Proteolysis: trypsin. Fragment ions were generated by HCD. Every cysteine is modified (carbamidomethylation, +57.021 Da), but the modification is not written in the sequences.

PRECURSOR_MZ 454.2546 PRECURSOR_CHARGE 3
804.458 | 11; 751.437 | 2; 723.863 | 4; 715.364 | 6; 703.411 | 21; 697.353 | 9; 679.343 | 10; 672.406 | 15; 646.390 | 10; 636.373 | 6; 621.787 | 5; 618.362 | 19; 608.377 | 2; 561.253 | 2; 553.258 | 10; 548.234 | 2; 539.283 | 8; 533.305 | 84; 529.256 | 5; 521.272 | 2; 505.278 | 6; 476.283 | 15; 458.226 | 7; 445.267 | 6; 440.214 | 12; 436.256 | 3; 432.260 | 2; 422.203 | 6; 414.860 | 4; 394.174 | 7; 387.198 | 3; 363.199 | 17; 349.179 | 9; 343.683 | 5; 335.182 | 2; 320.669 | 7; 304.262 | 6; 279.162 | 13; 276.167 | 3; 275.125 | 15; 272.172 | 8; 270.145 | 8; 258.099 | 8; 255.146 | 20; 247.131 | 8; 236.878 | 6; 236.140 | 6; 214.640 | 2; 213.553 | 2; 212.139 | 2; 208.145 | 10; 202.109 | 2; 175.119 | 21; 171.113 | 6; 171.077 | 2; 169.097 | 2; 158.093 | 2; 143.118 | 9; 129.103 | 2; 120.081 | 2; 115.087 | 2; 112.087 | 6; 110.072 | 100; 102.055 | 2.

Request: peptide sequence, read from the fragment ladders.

Precursor neutral mass is 1359.742 Da (m/z 454.2546, charge state 3+).

Reading from the C-terminal end, the y series starts at water plus a proton (19.018):
y1 175.119: +156.101 = R
y2 276.167: +101.048 = T
y3 363.199: +87.032 = S
y4 476.283: +113.084 = L/I
y5 533.305: +57.022 = G
y6 646.390: +113.085 = L/I
y7 703.411: +57.021 = G
y8 804.458: +101.047 = T
Whole peptide (MH+) minus the last y ion: 556.29 = a gap (residues unknown)

The b-ion series, read from the N-terminus, with a start of 1.007 (one proton):
b2 169.097: +168.090 = a mass that would fit A + P
b3 270.145: +101.048 = T
b5 458.226: +188.081 = a mass that would fit G + M, or S + T
b? 715.364: +257.138 = a mass that would fit E + K, or R + T

Across the two ladders, b 458.226 to the complement of y 804.458: 99.07 = V

So far the sequence reads <gap 168.090>T<gap 188.081>VTGLGLSTR, with masses in place of the unread parts. Any L could be I.

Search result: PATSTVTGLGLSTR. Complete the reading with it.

PA accounts for the 168.090 gap (calc. 168.090).
ST accounts for the 188.081 gap (calc. 188.080).
Total: 1359.736 Da calculated, 1359.742 Da from the precursor.

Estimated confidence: almost certain, 99%
Peak assignments: y1+ at 175.119, y2+ at 276.167, y3+ at 363.199, y4+ at 476.283, y5+ at 533.305, y6+ at 646.390, y7+ at 703.411, y8+ at 804.458, b2+ at 169.097, b3+ at 270.145, b5+ at 458.226, b8+ at 715.364, y1-NH3+ at 158.093, b5-H2O+ at 440.214, b6-H2O+ at 539.283, b8-H2O+ at 697.353, imm(R-NH3) at 112.087